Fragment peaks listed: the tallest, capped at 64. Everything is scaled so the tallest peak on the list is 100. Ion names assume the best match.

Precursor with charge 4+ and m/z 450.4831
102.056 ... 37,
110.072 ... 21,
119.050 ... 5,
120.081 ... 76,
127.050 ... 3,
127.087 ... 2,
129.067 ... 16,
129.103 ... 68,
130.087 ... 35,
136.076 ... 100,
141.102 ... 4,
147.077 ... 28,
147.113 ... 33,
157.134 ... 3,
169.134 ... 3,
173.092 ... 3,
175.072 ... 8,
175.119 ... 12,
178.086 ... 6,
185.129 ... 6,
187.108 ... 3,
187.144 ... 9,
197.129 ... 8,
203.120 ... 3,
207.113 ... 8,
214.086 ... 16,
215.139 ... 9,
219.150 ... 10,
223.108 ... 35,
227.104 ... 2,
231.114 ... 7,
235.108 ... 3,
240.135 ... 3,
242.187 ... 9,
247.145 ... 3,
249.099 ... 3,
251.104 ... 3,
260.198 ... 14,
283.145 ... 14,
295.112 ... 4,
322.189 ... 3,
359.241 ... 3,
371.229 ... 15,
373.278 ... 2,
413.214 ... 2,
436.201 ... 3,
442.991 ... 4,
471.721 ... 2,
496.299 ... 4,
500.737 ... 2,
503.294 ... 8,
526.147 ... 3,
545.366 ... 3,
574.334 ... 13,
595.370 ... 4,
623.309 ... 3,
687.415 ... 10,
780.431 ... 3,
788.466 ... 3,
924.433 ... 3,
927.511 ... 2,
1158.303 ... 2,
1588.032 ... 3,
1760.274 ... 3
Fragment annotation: y1 at 147.113, y2 at 260.198, y3 at 373.278, y3++ at 187.144, y5 at 545.366, b2 at 175.072, y1-H2O at 129.103, y1-NH3 at 130.087, y2-H2O at 242.187, a2 at 147.077, int AL-CO at 157.134, int TA at 173.092, int AL at 185.129, int SY-CO at 223.108, int SY at 251.104, int FM(+15.99) at 295.112, E immonium at 102.056, H immonium at 110.072, F immonium at 120.081, Y immonium at 136.076
Top hit: SSYFM(+15.99)LKDEHTALLK 90%
Monoisotopic mass: 1797.8971 Da
Error: +3.4 ppm
Explained intensity: 67%
Backbone bonds with an ion: 5 of 14
Observed mass: 1797.903 Da

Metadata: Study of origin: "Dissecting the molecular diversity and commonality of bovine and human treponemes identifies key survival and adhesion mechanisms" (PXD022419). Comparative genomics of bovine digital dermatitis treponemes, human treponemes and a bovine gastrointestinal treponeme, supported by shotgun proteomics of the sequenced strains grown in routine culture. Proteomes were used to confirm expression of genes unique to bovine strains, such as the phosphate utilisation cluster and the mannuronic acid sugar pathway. Sample conditions: material: cell pellet. Proteolytic enzyme: trypsin. Instrument | Q Exactive.